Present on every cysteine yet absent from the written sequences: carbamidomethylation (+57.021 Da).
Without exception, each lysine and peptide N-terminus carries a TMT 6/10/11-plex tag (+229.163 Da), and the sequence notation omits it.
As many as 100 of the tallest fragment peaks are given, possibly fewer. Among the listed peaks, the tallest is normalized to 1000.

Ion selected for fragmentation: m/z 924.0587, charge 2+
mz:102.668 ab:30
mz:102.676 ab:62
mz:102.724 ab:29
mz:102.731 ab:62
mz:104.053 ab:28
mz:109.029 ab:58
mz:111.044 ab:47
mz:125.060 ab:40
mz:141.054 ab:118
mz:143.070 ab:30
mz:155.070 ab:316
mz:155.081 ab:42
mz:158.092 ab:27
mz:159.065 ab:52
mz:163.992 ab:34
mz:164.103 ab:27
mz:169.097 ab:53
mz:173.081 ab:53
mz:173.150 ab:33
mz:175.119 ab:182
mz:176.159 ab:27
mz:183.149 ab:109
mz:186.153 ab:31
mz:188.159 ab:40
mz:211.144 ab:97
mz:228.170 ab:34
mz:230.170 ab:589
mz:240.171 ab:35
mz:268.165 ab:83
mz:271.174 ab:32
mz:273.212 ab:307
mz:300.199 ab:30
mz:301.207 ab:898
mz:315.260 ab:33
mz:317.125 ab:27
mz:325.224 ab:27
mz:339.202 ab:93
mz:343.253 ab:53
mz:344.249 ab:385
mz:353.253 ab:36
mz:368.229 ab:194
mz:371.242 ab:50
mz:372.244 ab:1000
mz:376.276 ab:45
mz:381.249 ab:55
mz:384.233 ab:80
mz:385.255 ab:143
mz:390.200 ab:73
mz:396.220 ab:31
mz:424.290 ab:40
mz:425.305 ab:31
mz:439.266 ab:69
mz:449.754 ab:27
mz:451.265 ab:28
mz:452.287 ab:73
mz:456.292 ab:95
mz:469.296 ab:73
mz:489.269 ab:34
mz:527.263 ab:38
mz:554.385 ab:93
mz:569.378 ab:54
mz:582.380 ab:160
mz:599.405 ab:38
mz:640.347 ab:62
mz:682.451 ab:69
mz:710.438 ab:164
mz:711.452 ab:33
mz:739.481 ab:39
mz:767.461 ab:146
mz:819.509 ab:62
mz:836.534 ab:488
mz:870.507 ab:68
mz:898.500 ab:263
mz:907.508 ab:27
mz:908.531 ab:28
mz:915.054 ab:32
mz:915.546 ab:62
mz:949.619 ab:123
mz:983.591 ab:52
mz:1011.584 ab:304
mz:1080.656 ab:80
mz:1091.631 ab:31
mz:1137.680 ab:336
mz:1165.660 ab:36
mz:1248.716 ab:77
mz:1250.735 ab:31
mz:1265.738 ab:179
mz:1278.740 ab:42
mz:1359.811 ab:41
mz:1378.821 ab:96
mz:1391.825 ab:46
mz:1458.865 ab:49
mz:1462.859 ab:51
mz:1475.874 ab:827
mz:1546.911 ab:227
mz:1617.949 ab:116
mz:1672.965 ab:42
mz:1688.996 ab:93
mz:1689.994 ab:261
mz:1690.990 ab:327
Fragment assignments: y1 +R (175.119), y3 +PL (385.255), y4 +A (456.292), y5 +L (569.378), y7 +GL (739.481), y8 +P (836.534), y9 +L (949.619), y10 +M (1080.656), y11 +G (1137.680), y12 +Q (1265.738), y13 +L (1378.821), y14 +P (1475.874), y15 +A (1546.911), b1 +A (301.207), b2 +A (372.244), b3 +P (469.296), b4 +L (582.380), b5 +Q (710.438), b6 +G (767.461), b7 +M (898.500), b8 +L (1011.584), b10 +PG (1165.660), b11 +L (1278.740), b12 +L (1391.825), b13 +A (1462.859), y1-NH3 (158.092), y2-NH3 (271.174), y3-NH3 (368.229), y4-NH3 (439.266), y8-NH3 (819.509), y12-NH3 (1248.716), a1 (273.212), a2 (344.249), a4 (554.385), a7 (870.507), a8 (983.591), p-H2O(2+) (915.054), p-NH3(2+) (915.546), int PG (155.081), int AP (169.097), int PL-CO (183.149), int PL (211.144), int LPG (268.165), int QGM (317.125), int PLQ (339.202), int LPGL (381.249), int PGLLA (452.287), int PLQGM (527.263), int PLQGML (640.347), M immonium (104.053), whole tag (230.170)
Ranking:
#1 AAPLQGMLPGLLAPLR, 0.99
Calculated monoisotopic mass: 1846.1066 Da
Precursor error: -2.0 ppm
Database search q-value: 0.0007

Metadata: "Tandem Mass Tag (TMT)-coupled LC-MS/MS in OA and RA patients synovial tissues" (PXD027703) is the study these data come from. The biological material was derived from Homo sapiens. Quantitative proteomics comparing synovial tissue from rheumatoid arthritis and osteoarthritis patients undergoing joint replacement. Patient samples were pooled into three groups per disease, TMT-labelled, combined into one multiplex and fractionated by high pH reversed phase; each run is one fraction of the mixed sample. Synovial tissue lysed in SDT buffer (SDS, Tris, DTT), trypsin digestion, TMT labelling, high pH reversed-phase fractionation into fractions, LC-MS/MS on Q Exactive. The digest was prepared with trypsin. Recorded with HCD fragmentation (instrument: Q Exactive).